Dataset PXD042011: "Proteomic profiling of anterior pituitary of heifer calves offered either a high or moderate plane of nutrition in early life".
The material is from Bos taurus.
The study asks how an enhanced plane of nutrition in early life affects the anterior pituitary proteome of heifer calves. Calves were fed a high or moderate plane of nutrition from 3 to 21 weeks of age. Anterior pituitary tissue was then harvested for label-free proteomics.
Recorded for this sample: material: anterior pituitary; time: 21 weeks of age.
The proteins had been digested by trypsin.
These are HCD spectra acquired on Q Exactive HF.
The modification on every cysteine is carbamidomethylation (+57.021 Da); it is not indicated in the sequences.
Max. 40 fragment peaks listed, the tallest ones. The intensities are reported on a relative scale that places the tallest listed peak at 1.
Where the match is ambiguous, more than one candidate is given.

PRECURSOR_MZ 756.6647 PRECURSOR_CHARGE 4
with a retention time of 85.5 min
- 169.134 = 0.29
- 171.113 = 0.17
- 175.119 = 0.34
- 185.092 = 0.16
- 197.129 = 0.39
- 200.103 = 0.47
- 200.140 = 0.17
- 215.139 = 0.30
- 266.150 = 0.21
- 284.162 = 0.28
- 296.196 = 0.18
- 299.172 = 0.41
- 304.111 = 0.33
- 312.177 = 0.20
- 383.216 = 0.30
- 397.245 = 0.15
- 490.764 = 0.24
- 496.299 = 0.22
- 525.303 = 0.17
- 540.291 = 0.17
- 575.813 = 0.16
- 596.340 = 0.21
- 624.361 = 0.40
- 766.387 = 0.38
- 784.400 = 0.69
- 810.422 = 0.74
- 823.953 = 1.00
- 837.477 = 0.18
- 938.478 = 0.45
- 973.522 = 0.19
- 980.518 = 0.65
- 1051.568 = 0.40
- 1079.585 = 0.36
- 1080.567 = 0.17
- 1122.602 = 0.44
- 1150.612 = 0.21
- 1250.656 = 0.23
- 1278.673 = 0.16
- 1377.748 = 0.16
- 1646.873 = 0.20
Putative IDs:
* ELSRNPSPVVAQVPSVLQALQGEGALAHR: almost certain
Share of listed intensity explained: 90% | Bonds covered: 16 of 28 | Protein match: Pyrroline-5-carboxylate reductase 3 (PYCR3, Q58D08) | Protein's organism: Bos taurus
Ion assignments: 169.13 int. PV-CO | 171.11 int. VA | 175.12 y(1) | 185.09 int. PS | 197.13 int. PV | 200.10 int. AQ | 215.14 a(2) | 266.15 int. SPV-H2O | 284.16 int. SPV | 296.20 int. PVV | 299.17 int. VAQ | 312.18 y(2) | 383.22 y(3) | 397.25 int. PSVL | 490.76 b(9)++ | 496.30 y(4) | 525.30 int. PSVLQ | 540.29 b(10)++ | 575.81 b(11)++ | 596.34 int. PSVLQA | 624.36 y(6) | 766.39 b(7)-H2O | 784.40 b(7) | 810.42 y(8) | 823.95 y(16)++ | 938.48 y(9) | 980.52 b(9) | 1051.57 y(10) | 1079.59 b(10) | 1122.60 y(11) | 1150.61 b(11) | 1250.66 y(12) | 1278.67 b(12) | 1377.75 b(13)